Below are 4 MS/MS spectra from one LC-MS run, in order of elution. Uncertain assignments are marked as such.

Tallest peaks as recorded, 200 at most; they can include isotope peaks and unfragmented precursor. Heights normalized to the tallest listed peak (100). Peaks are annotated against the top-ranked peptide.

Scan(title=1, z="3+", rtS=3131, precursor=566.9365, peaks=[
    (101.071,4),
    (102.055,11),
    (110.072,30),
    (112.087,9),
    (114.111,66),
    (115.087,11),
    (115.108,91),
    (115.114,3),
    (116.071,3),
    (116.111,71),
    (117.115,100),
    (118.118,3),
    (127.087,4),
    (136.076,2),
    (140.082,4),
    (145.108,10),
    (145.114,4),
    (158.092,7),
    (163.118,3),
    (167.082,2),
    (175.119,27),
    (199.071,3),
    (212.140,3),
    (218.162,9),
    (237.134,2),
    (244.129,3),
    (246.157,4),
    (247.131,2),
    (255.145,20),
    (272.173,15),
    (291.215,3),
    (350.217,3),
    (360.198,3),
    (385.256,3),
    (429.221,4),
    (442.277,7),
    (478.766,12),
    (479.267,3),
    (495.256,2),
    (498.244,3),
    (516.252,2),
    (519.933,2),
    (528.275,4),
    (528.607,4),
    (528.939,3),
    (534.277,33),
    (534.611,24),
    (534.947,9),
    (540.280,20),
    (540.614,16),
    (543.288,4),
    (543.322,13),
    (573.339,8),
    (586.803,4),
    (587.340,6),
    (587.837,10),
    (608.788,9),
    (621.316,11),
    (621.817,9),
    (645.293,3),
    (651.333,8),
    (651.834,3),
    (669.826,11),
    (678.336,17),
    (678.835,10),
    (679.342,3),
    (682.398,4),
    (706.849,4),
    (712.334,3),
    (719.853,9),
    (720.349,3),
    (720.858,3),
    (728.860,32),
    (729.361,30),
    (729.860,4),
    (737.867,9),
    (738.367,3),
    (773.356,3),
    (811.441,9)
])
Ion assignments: {"175.119": "y1", "272.173": "y2", "385.256": "y3", "442.277": "y4", "543.322": "y5", "350.217": "y6^2", "478.766": "y8^2", "543.288": "y9^2", "586.803": "y10^2", "246.157": "b1", "360.198": "b2", "158.092": "y1-NH3", "255.145": "y2-NH3", "682.398": "y6-NH3", "811.441": "y7-NH3", "621.316": "y11-H3PO4^2", "678.336": "y12-H3PO4^2", "429.221": "b3-H3PO4", "516.252": "b4-H3PO4", "645.293": "b5-H3PO4", "773.356": "b6-H3PO4", "608.788": "b10-H3PO4^2", "218.162": "a1", "534.277": "precursor-H3PO4^3", "101.071": "imm Q", "102.055": "imm E", "112.087": "imm R-NH3", "145.108": "cleaved tag", "114.111": "tag reporter", "115.108": "tag reporter", "115.114": "tag reporter", "116.111": "tag reporter", "117.115": "tag reporter", "118.118": "tag reporter M+1", "479.267": "y8^2 M+1", "534.611": "precursor-H3PO4^3 M+1", "534.947": "precursor-H3PO4^3 M+2", "621.817": "y11-H3PO4^2 M+1", "678.835": "y12-H3PO4^2 M+1", "679.342": "y12-H3PO4^2 M+2"}
Peptide: [iTRAQ4plex]-TNS[Phospho]SEQERTGLPR
Confidence: 0.95
Runners-up: none
Formula: C62[13C]3H112N22[15N]O28P; Share of listed intensity explained: 70%; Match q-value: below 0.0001; Order not shown by the fragments: Q6-E7

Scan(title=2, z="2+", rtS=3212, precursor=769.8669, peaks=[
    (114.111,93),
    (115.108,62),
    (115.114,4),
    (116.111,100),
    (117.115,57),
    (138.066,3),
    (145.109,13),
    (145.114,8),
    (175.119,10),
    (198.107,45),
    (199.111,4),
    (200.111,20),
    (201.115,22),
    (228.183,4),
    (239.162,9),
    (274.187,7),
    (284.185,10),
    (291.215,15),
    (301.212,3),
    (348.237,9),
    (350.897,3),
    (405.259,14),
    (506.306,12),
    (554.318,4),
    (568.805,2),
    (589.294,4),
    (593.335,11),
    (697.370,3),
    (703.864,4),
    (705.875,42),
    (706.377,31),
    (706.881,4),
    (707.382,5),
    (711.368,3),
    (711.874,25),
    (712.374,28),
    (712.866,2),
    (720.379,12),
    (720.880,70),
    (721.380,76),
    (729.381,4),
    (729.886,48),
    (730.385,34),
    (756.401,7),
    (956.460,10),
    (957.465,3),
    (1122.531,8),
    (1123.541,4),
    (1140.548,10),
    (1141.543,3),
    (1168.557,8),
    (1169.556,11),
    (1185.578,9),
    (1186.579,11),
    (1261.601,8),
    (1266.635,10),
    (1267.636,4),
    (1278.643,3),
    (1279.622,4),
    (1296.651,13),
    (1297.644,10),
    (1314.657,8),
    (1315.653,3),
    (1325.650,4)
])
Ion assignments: {"291.215": "y1", "348.237": "y2", "405.259": "y3", "506.306": "y4", "593.335": "y5", "756.401": "y6", "301.212": "b1", "274.187": "y1-NH3", "956.460": "y8-H3PO4", "1140.548": "y10-H3PO4", "554.318": "b4-H3PO4", "720.880": "precursor-H3PO4^2", "145.109": "cleaved tag", "114.111": "tag reporter", "115.108": "tag reporter", "115.114": "tag reporter", "116.111": "tag reporter", "117.115": "tag reporter", "721.380": "precursor-H3PO4^2 M+1", "957.465": "y8-H3PO4 M+1", "1141.543": "y10-H3PO4 M+1"}
Peptide: [iTRAQ4plex]-RPSS[Phospho]MYSTGGK[iTRAQ4plex]
Confidence: 0.80
Runners-up: [iTRAQ4plex]-RPS[Phospho]SMYSTGGK[iTRAQ4plex] [0.20]
The peaks do not settle the modification site.

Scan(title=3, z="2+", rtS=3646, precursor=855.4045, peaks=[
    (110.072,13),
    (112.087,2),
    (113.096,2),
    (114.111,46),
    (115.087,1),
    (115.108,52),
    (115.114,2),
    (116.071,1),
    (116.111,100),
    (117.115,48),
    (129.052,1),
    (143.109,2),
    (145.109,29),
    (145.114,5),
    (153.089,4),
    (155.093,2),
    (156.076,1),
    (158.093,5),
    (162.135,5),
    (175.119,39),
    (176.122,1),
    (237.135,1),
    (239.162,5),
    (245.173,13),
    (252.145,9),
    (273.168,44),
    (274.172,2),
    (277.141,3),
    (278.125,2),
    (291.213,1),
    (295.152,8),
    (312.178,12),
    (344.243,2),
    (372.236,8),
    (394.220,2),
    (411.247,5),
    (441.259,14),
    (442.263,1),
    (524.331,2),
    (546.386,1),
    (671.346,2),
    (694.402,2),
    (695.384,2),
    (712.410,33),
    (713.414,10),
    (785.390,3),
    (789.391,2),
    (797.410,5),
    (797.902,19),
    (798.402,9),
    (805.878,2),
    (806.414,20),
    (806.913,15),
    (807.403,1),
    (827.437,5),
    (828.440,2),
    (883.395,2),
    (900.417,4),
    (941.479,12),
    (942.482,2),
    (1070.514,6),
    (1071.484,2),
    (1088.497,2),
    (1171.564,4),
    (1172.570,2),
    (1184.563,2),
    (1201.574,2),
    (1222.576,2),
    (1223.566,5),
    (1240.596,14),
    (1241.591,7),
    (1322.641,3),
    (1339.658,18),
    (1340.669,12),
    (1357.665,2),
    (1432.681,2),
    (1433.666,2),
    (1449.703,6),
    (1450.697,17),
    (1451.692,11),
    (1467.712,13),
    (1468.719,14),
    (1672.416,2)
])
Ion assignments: {"175.119": "y1", "312.178": "y2", "411.247": "y3", "524.331": "y4", "712.410": "y6", "827.437": "y7", "941.479": "y8", "1070.514": "y9", "1171.564": "y10", "273.168": "b1", "372.236": "b2", "158.093": "y1-NH3", "295.152": "y2-NH3", "394.220": "y3-NH3", "694.402": "y6-H2O", "695.384": "y6-NH3", "1240.596": "y11-H3PO4", "1339.658": "y12-H3PO4", "441.259": "b3-H3PO4", "671.346": "b5-H3PO4", "785.390": "b6-H3PO4", "900.417": "b7-H3PO4", "1088.497": "b9-H3PO4", "1201.574": "b10-H3PO4", "245.173": "a1", "344.243": "a2", "806.414": "precursor-H3PO4^2", "237.135": "int. VH", "110.072": "imm H", "112.087": "imm R-NH3", "145.109": "cleaved tag", "114.111": "tag reporter", "115.108": "tag reporter", "115.114": "tag reporter", "116.111": "tag reporter", "117.115": "tag reporter", "176.122": "y1 M+1", "274.172": "b1 M+1", "442.263": "b3-H3PO4 M+1", "713.414": "y6 M+1", "806.913": "precursor-H3PO4^2 M+1", "828.440": "y7 M+1", "942.482": "y8 M+1", "1172.570": "y10 M+1", "1241.591": "y11-H3PO4 M+1", "1340.669": "y12-H3PO4 M+1"}
Peptide: [iTRAQ4plex]-QVS[Phospho]TENDSTLVHR
Confidence: 0.98
Runners-up: none
Formula: C64[13C]3H113N21[15N]O28P; Share of listed intensity explained: 79%; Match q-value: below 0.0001; Order not shown by the fragments: S8-T9

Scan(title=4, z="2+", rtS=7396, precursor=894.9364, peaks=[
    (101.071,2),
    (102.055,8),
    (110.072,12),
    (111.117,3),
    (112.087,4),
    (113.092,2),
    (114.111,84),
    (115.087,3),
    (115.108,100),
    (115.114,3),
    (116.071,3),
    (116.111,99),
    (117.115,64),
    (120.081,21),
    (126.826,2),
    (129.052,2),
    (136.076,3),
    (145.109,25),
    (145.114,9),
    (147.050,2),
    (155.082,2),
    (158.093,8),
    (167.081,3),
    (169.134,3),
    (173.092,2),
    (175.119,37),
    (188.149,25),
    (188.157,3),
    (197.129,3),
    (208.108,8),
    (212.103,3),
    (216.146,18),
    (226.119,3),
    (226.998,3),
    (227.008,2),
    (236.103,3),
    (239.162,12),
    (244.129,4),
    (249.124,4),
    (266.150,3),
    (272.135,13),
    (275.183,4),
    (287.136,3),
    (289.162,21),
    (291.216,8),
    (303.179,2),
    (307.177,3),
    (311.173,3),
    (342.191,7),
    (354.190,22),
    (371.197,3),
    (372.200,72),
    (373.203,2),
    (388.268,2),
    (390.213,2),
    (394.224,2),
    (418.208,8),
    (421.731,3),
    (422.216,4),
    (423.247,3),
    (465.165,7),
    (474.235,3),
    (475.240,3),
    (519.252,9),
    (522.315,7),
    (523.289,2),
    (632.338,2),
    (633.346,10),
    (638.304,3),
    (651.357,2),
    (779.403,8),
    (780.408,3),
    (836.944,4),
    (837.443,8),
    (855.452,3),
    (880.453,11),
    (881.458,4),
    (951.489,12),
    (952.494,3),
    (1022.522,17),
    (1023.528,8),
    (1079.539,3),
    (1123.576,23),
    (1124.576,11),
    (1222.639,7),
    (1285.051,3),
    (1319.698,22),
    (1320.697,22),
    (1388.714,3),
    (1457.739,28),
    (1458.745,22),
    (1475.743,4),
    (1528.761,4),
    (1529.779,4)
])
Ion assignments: {"175.119": "y1", "289.162": "y2", "418.208": "y3", "519.252": "y4", "632.338": "y5", "779.403": "y6", "880.453": "y7", "951.489": "y8", "1022.522": "y9", "1123.576": "y10", "1222.639": "y11", "1319.698": "y12", "216.146": "b1", "303.179": "b2", "158.093": "y1-NH3", "272.135": "y2-NH3", "1388.714": "y13-H3PO4", "1475.743": "y14-H3PO4", "372.200": "b3-H3PO4", "188.149": "a1", "275.183": "a2", "155.082": "int. TA-H2O", "169.134": "int. PV-CO", "173.092": "int. TA", "197.129": "int. PV", "226.119": "int. TAA-H2O", "244.129": "int. TAA", "249.124": "int. TF", "102.055": "imm E", "112.087": "imm R-NH3", "120.081": "imm F", "145.109": "cleaved tag", "114.111": "tag reporter", "115.108": "tag reporter", "115.114": "tag reporter", "116.111": "tag reporter", "117.115": "tag reporter", "373.203": "b3-H3PO4 M+1", "780.408": "y6 M+1", "881.458": "y7 M+1", "952.494": "y8 M+1", "1023.528": "y9 M+1", "1124.576": "y10 M+1", "1320.697": "y12 M+1"}
Peptide: [iTRAQ4plex]-ASS[Phospho]PVTAATFITENR
Confidence: 0.99
Runners-up: none
Formula: C71[13C]3H122N20[15N]O28P; Share of listed intensity explained: 75%; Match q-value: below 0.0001; Order not shown by the fragments: none

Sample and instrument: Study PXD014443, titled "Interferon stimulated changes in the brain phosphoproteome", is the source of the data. Taxonomy: Mus musculus. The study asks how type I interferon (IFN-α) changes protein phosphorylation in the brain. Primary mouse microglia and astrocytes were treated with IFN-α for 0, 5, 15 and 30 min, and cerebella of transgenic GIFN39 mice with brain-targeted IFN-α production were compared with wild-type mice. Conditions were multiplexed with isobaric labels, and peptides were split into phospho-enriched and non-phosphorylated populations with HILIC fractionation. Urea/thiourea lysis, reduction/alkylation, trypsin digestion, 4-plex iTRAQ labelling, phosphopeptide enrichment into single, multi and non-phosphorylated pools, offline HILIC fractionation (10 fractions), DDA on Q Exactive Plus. Conditions of this sample: material: primary astrocytes; extract: singly phosphorylated peptides; fraction: 2. Protease: trypsin.